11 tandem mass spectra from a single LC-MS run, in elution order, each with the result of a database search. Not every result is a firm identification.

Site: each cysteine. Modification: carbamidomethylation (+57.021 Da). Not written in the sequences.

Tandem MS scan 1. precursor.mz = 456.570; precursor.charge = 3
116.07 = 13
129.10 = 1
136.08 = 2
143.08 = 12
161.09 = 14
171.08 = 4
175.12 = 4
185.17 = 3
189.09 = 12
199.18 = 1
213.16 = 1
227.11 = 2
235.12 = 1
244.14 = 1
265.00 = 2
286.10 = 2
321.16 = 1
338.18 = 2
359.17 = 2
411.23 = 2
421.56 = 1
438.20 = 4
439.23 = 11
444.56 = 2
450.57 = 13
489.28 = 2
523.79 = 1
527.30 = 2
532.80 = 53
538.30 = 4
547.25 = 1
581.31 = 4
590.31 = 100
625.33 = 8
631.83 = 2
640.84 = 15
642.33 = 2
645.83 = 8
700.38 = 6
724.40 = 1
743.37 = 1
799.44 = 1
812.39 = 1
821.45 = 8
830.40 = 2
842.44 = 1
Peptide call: STDSRPVSVTYR
Estimated probability: 0.99
Calculated monoisotopic mass: 1366.6841 Da
Fragment matches: Imm-Y at 136.08, a2 at 161.09, b2-H2O at 171.08, y1 at 175.12, b2 at 189.09, int SR at 244.14, b3-H2O at 286.10, y2-NH3 at 321.16, y2 at 338.18, int DSR at 359.17, y7^2 at 411.23, y3 at 439.23, precursor-H2O^3 at 450.57, y8^2 at 489.28, y9-H2O^2 at 523.79, y9^2 at 532.80, y4 at 538.30, b5 at 547.25, y10-H2O^2 at 581.31, y10^2 at 590.31, y5 at 625.33, y11-H2O^2 at 631.83, y11^2 at 640.84, y6 at 724.40, b7 at 743.37, b8-H2O at 812.39, y7 at 821.45, b8 at 830.40

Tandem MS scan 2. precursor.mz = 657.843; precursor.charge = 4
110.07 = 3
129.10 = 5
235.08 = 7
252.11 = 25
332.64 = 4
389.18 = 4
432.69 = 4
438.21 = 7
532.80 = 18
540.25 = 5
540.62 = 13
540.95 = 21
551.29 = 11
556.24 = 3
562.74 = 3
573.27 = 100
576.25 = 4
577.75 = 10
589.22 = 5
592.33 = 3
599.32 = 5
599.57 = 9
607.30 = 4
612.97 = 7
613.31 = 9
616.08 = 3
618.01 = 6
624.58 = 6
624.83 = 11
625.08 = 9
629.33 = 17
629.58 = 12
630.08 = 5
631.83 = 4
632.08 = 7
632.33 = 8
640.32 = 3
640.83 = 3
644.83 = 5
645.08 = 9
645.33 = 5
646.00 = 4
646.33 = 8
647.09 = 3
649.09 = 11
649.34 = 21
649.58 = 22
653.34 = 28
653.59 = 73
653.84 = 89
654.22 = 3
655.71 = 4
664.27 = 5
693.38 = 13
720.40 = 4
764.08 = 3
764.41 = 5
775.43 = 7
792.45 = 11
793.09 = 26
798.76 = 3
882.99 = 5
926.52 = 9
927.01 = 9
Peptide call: NHSMGHISSKSSDKLNLVTKTKTD
Estimated probability: 0.90
Calculated monoisotopic mass: 2627.3337 Da
Fragment matches: Imm-H at 110.07, b2-NH3 at 235.08, b2 at 252.11, b6^2 at 332.64, b7^2 at 389.18, b8^2 at 432.69, b10^2 at 540.25, y5 at 592.33, b17^3 at 612.97, b17^3 M+1 at 613.31, y17^3 at 618.01, y23^4 at 629.33, y23^4 M+1 at 629.58, b18^3 at 646.00, b18^3 M+1 at 646.33, precursor-H2O^4 at 653.34, precursor-NH3^4 at 653.59, precursor-NH3^4 M+1 at 653.84, y18^3 at 655.71, b6 at 664.27, y6 at 693.38, y20^3 at 720.40, y21^3 at 764.08, y21^3 M+1 at 764.41, y14^2 at 775.43, y7 at 792.45, y22^3 at 793.09, b22^3 at 798.76, y16^2 at 882.99, y17^2 at 926.52

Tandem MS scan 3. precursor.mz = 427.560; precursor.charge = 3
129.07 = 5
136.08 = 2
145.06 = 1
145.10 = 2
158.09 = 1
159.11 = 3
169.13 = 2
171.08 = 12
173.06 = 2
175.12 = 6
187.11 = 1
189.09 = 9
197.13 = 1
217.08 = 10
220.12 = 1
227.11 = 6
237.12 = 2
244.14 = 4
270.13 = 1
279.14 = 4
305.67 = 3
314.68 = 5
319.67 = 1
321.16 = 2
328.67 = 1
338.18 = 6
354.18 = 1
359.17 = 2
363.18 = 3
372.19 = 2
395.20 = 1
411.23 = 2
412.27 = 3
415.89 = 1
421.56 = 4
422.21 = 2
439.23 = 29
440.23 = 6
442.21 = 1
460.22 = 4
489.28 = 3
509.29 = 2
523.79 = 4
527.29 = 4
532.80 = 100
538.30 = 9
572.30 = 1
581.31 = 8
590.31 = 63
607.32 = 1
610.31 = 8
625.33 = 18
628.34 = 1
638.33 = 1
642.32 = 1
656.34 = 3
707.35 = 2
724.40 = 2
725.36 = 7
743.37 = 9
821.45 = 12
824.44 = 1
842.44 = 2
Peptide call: TDSRPVSVTYR
Estimated probability: 0.99
Calculated monoisotopic mass: 1279.6521 Da
Fragment matches: Imm-Y at 136.08, y1-NH3 at 158.09, int VS-CO at 159.11, int PV-CO at 169.13, y1 at 175.12, int VS at 187.11, a2 at 189.09, int PV at 197.13, b2 at 217.08, y3^2 at 220.12, int SR at 244.14, b5-H2O^2 at 270.13, b5^2 at 279.14, b6-H2O^2 at 319.67, y2-NH3 at 321.16, b6^2 at 328.67, y2 at 338.18, int DSR at 359.17, b7-H2O^2 at 363.18, b7^2 at 372.19, y7^2 at 411.23, precursor-H2O^3 at 421.56, y3 at 439.23, b4-H2O at 442.21, b4 at 460.22, y8^2 at 489.28, y9-H2O^2 at 523.79, y9^2 at 532.80, y4 at 538.30, y10-H2O^2 at 581.31, y10^2 at 590.31, y5-H2O at 607.32, y5 at 625.33, a6 at 628.34, b6-H2O at 638.33, b6 at 656.34, y6 at 724.40, b7-H2O at 725.36, b7 at 743.37, y7 at 821.45, b8 at 842.44

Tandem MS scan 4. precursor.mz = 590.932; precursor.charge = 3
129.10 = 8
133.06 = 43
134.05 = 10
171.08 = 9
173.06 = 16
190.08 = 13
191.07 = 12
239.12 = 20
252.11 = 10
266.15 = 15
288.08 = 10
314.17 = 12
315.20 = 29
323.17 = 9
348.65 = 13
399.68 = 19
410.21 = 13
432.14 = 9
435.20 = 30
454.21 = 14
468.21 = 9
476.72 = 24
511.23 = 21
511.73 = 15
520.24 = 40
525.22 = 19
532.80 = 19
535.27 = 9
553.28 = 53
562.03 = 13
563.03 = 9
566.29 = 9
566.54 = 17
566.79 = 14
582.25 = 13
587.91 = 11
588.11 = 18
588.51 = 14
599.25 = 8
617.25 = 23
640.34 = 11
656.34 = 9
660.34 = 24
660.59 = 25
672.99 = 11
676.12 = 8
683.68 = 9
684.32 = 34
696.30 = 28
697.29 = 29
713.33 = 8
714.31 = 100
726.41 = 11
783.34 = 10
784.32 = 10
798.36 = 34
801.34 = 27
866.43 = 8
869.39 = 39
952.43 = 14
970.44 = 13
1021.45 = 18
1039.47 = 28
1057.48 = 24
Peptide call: THTNVMNATSPPAGSN[+0.9840]GN
Estimated probability: 0.90
Lower-ranked matches: THTNVMNATSPPAGSNGN[+0.9840], probability 0.10
The site of the modification is ambiguous.
Calculated monoisotopic mass: 1769.7639 Da
Fragment matches (top candidate): y1 at 133.06, y2-NH3 at 173.06, y2 at 190.08, b2 at 239.12, int PPA at 266.15, y3-NH3 at 288.08, int PPAG at 323.17, b7^2 at 399.68, int PPAGS at 410.21, y5-NH3 at 432.14, b8^2 at 435.20, b4 at 454.21, b9-H2O^2 at 476.72, b10-H2O^2 at 520.24, b5-H2O at 535.27, b5 at 553.28, y7-H2O at 599.25, y7 at 617.25, b6 at 684.32, y8-H2O at 696.30, y8-NH3 at 697.29, y8 at 714.31, b7 at 798.36, y9 at 801.34, b8 at 869.39, b9-H2O at 952.43, b9 at 970.44, b10-H2O at 1039.47, b10 at 1057.48

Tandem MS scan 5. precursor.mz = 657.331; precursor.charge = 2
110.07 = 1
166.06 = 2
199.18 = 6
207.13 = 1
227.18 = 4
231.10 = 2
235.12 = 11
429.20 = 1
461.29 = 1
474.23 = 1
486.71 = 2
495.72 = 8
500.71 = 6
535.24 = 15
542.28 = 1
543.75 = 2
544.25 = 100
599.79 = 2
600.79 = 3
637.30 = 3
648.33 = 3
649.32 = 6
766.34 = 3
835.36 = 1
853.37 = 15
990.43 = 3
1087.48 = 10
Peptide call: LLPHSEYSRPN[+0.9840]
Estimated probability: 0.99
Calculated monoisotopic mass: 1312.6412 Da
Fragment matches: Imm-H at 110.07, a2 at 199.18, int PH-CO at 207.13, b2 at 227.18, y2 at 231.10, int PH at 235.12, b4 at 461.29, y4 at 474.23, y8-H2O^2 at 486.71, y8^2 at 495.72, y9-H2O^2 at 535.24, b9^2 at 542.28, y9^2 at 544.25, y10^2 at 600.79, y5 at 637.30, precursor-H2O^2 at 648.33, y6 at 766.34, y7-H2O at 835.36, y7 at 853.37, y8 at 990.43, y9 at 1087.48

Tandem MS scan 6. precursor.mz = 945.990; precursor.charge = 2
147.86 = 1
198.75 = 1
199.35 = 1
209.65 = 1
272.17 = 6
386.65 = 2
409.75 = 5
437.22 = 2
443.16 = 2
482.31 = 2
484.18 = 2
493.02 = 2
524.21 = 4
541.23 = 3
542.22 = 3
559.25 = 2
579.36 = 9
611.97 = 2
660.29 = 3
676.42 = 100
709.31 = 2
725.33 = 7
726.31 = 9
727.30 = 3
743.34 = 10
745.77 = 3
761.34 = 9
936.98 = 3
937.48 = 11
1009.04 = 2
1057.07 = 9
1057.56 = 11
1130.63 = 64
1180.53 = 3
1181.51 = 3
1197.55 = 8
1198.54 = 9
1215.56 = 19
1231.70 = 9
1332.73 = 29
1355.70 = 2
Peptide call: SNGNSVTTPGNSVPPPLPR
Estimated probability: 0.90
Calculated monoisotopic mass: 1889.9595 Da
Fragment matches: y2 at 272.17, b5-NH3 at 443.16, y4 at 482.31, b6-H2O at 541.23, b6-NH3 at 542.22, b6 at 559.25, y5 at 579.36, b7 at 660.29, y6 at 676.42, b8-H2O at 743.34, b8 at 761.34, precursor-H2O^2 at 936.98, precursor-NH3^2 at 937.48, y11 at 1130.63, b13-H2O at 1197.55, b13-NH3 at 1198.54, b13 at 1215.56, y12 at 1231.70, y13 at 1332.73

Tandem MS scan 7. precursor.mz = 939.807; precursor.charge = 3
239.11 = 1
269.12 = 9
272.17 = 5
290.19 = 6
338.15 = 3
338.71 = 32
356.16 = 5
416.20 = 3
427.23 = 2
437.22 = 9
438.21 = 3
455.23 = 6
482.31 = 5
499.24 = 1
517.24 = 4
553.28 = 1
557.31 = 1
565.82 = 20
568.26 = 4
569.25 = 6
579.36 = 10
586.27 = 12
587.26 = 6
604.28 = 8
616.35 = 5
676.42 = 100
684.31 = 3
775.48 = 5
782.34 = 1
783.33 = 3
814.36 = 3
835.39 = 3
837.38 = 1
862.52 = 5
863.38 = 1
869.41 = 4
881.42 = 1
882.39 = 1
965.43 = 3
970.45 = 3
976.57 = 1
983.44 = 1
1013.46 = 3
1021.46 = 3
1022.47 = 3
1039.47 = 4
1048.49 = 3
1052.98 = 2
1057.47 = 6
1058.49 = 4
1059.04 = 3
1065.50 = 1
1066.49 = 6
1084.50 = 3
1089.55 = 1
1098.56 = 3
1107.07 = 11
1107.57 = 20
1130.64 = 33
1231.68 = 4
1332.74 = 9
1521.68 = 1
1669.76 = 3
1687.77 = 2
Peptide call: VMNATSPPAGSN[+0.9840]GNSVTTPGNSVPPPLPR
Estimated probability: 0.75
Lower-ranked matches: VMNATSPPAGSNGN[+0.9840]SVTTPGNSVPPPLPR, probability 0.15; VMNATSPPAGSNGNSVTTPGNSVPPPLPR as its M+1 isotope, probability 0.05
Fragment matches (top candidate): int PGN at 269.12, y2 at 272.17, y5^2 at 290.19, y6^2 at 338.71, int PGNS at 356.16, b4 at 416.20, int PGNSV at 455.23, y4 at 482.31, b5-H2O at 499.24, b5 at 517.24, y11-NH3^2 at 557.31, y11^2 at 565.82, y5 at 579.36, b6-H2O at 586.27, b6 at 604.28, y12^2 at 616.35, y6 at 676.42, b7-NH3 at 684.31, y7 at 775.48, y8 at 862.52, y9 at 976.57, y22^2 at 1059.04, y23-H2O^2 at 1098.56, y23^2 at 1107.57, y11 at 1130.64, y12 at 1231.68, y13 at 1332.74, b18-H2O at 1669.76, b18 at 1687.77

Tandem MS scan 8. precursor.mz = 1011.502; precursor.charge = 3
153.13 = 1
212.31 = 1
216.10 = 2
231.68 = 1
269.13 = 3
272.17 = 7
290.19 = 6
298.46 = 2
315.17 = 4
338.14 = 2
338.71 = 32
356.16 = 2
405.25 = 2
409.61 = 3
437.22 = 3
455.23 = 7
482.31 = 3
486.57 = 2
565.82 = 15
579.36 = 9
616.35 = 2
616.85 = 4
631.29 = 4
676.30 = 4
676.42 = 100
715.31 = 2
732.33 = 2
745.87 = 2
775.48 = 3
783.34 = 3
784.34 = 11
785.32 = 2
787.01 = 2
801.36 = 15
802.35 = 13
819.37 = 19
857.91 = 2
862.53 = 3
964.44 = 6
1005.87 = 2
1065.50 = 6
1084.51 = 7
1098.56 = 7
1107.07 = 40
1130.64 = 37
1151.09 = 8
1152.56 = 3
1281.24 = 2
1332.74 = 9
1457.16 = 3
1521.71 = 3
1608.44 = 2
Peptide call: TNVMNATSPPAGSNGNSVTTPGNSVPPPLPR as its M+1 isotope
Estimated probability: 0.60
Lower-ranked matches: TNVMNATSPPAGSN[+0.9840]GNSVTTPGNSVPPPLPR, probability 0.25
Fragment matches (top candidate): b2 at 216.10, int PGN at 269.13, y2 at 272.17, y5^2 at 290.19, b3 at 315.17, y6^2 at 338.71, int PGNS at 356.16, int PPPL at 405.25, int PGNSV at 455.23, y4 at 482.31, y11^2 at 565.82, y5 at 579.36, y12^2 at 616.35, y12^2 M+1 at 616.85, b6 at 631.29, y6 at 676.42, b7-NH3 at 715.31, b7 at 732.33, y7 at 775.48, b8-H2O at 801.36, b8-NH3 at 802.35, b8 at 819.37, y8 at 862.53, b11 at 1084.51, y23-NH3^2 at 1098.56, y23^2 at 1107.07, y11 at 1130.64, y13 at 1332.74

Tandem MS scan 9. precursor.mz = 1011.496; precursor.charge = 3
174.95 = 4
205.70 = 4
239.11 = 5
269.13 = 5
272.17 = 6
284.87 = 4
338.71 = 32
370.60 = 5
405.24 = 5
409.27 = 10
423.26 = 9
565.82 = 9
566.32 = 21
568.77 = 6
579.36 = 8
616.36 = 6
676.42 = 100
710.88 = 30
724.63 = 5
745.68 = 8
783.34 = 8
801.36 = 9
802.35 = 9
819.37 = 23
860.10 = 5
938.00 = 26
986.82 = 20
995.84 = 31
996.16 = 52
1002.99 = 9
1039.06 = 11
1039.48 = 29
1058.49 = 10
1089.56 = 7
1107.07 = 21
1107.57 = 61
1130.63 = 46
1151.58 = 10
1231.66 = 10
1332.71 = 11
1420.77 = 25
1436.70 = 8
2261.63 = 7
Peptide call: TNVMNATSPPAGSN[+0.9840]GNSVTTPGNSVPPPLPR
Estimated probability: 0.45
Lower-ranked matches: TNVMNATSPPAGSNGN[+0.9840]SVTTPGNSVPPPLPR, probability 0.05; TNVMNATSPPAGSNGNSVTTPGNSVPPPLPR as its M+1 isotope, probability 0.05
Fragment matches (top candidate): int PGN at 269.13, y2 at 272.17, y6^2 at 338.71, y11^2 at 565.82, y5 at 579.36, y6 at 676.42, b8-H2O at 801.36, b8-NH3 at 802.35, b8 at 819.37, y23^2 at 1107.57, y11 at 1130.63, y12 at 1231.66, y13 at 1332.71

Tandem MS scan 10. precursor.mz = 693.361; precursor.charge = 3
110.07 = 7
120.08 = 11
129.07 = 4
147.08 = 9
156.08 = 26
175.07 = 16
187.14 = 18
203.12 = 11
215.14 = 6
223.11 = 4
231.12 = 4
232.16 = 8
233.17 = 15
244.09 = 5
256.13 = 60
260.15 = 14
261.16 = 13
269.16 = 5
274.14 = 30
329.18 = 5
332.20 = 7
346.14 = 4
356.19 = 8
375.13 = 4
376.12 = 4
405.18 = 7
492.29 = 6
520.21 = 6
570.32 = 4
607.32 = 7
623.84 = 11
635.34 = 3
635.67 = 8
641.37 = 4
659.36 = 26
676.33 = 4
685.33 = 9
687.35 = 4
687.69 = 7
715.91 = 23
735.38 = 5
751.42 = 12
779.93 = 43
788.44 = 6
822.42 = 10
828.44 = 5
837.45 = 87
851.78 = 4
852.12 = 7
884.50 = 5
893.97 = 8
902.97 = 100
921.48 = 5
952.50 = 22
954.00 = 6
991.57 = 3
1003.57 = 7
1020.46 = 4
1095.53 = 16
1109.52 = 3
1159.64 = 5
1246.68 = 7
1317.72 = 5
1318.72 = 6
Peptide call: SSVMDGAIASGVSKFATLSLH
Estimated probability: 0.99
Calculated monoisotopic mass: 2077.0514 Da
Fragment matches: Imm-H at 110.07, Imm-F at 120.08, int GA at 129.07, a2 at 147.08, y1 at 156.08, b2 at 175.07, int TL-CO at 187.14, int VM-CO at 203.12, int TL at 215.14, int VM at 231.12, int DGA at 244.09, b3-H2O at 256.13, y2 at 269.16, b3 at 274.14, int IASG at 329.18, int VMD at 346.14, y3 at 356.19, int MDGA at 375.13, b4 at 405.18, b5 at 520.21, y5 at 570.32, y12^2 at 623.84, y19^3 at 635.34, y6 at 641.37, y13^2 at 659.36, precursor-H2O^3 at 687.35, precursor-NH3^3 at 687.69, y14^2 at 715.91, y15^2 at 751.42, y16^2 at 779.93, y7 at 788.44, y17-H2O^2 at 828.44, y17^2 at 837.45, y18-H2O^2 at 893.97, y18^2 at 902.97, y19^2 at 952.50, y9 at 1003.57, y12 at 1246.68, y13 at 1317.72, y13 M+1 at 1318.72

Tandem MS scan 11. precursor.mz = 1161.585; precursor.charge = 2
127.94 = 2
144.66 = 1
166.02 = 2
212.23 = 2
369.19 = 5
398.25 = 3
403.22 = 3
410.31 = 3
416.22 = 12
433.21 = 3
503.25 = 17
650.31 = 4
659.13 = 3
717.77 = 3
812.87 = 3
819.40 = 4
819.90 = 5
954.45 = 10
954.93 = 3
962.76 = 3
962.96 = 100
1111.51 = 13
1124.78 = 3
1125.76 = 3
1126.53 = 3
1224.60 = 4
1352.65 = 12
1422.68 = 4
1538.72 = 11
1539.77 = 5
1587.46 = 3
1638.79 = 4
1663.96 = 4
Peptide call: [+43.0058]-LLKWTVGEGALNEFAFSPDGK
Estimated probability: 0.90
Calculated monoisotopic mass: 2321.1692 Da
Fragment matches: y4 at 416.22, y5 at 503.25, y6 at 650.31, y16^2 at 819.40, y16^2 M+1 at 819.90, y18-NH3^2 at 954.45, y18^2 at 962.96, y10 at 1111.51, y11 at 1224.60, y13 at 1352.65, y15 at 1538.72

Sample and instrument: Sample origin: Homo sapiens. Fragmentation type: HCD.